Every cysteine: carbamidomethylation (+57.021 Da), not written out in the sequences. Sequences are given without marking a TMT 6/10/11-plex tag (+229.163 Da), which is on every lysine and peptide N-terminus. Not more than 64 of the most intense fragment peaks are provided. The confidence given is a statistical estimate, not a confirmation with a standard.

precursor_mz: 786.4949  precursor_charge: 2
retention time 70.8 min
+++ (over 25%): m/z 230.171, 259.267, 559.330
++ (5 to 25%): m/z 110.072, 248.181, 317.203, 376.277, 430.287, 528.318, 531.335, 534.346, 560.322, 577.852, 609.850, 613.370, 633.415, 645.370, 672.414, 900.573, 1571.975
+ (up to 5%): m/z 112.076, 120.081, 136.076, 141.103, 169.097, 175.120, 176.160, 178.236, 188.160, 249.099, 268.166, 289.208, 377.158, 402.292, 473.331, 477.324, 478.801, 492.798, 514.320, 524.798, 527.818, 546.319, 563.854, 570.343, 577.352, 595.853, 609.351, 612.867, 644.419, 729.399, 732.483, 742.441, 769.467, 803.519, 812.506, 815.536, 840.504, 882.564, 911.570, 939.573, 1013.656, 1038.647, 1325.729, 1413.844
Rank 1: SLEIPAVVGTK (confidence 0.99)
Modified residues: only the fixed ones
Molecular formula: C66[13C]8H128N14[15N]2O20
Theoretical neutral mass: 1570.9700 Da
Error: +3.3 ppm
Intensity explained: 53%
Bond coverage: 10 of 10
Source protein: Phosphoenolpyruvate-protein phosphotransferase (ptsI, P08838)
Location: 196-206
Protein's organism: Bacillus subtilis
Peak labels:
| m/z | ion |
|---|---|
| 141.103 | int PA-CO |
| 169.097 | int PA |
| 230.171 | tag ion |
| 268.166 | int PAV |
| 289.208 | a1 |
| 317.203 | b1 |
| 376.277 | y1 |
| 402.292 | a2 |
| 430.287 | b2 |
| 477.324 | y2 |
| 531.335 | a3 |
| 534.346 | y3 |
| 559.330 | b3 |
| 633.415 | y4 |
| 644.419 | a4 |
| 672.414 | b4 |
| 732.483 | y5 |
| 769.467 | b5 |
| 803.519 | y6 |
| 812.506 | a6 |
| 840.504 | b6 |
| 882.564 | y7-H2O |
| 900.573 | y7 |
| 939.573 | b7 |
| 1013.656 | y8 |
| 1038.647 | b8 |
| 1571.975 | prec |

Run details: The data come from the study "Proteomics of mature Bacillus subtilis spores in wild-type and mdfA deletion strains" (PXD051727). The sample originates from Bacillus subtilis PY79. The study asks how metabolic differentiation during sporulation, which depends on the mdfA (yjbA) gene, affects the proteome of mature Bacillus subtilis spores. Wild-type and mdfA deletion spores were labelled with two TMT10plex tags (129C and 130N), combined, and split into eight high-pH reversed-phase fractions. Protease used: trypsin. The mass spectrometer used for acquisition was Orbitrap Fusion.